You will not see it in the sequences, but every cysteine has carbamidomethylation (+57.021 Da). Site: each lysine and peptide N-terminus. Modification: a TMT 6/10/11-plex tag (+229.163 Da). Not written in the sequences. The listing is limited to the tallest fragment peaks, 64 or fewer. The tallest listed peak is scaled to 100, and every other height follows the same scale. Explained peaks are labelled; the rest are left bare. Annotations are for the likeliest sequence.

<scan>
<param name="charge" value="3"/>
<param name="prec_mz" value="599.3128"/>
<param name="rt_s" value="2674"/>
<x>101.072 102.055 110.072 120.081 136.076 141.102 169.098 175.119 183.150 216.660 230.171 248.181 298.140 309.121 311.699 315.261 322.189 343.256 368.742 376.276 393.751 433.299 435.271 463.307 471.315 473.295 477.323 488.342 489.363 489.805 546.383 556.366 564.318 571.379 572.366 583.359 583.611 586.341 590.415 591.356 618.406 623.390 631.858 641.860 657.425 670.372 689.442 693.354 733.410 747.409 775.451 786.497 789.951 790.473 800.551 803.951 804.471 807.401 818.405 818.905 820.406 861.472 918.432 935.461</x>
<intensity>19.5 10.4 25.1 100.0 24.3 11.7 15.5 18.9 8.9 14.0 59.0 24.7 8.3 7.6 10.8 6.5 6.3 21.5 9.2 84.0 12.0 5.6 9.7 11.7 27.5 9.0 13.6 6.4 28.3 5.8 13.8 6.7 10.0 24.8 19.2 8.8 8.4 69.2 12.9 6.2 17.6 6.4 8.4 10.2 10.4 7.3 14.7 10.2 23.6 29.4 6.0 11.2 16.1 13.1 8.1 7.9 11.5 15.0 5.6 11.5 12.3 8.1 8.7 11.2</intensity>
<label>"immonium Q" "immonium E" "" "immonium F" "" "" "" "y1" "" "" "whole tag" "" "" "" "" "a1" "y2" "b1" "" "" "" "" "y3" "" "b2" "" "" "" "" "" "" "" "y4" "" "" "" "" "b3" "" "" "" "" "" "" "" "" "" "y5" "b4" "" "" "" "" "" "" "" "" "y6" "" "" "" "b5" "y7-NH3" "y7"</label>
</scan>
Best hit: IQDFQQNEELFR
Confidence: near certain
Modified residues: only the fixed ones
Molecular formula: C77[13C]4H123N20[15N]O25
Monoisotopic mass: 1794.9104 Da
Explained intensity: 40%
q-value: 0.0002
Protein: Phytanoyl-CoA dioxygenase, peroxisomal (Phyh, P57093)
Species: Rattus norvegicus
Observed mass: 1794.917 Da

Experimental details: The origin of the sample is Rattus norvegicus. Sample conditions: material: adenohypophysis; multiplexed conditions: negative control and GnRH (gonadorelin) treated. Digestion protease: trypsin. Measured on Q Exactive HF (HCD).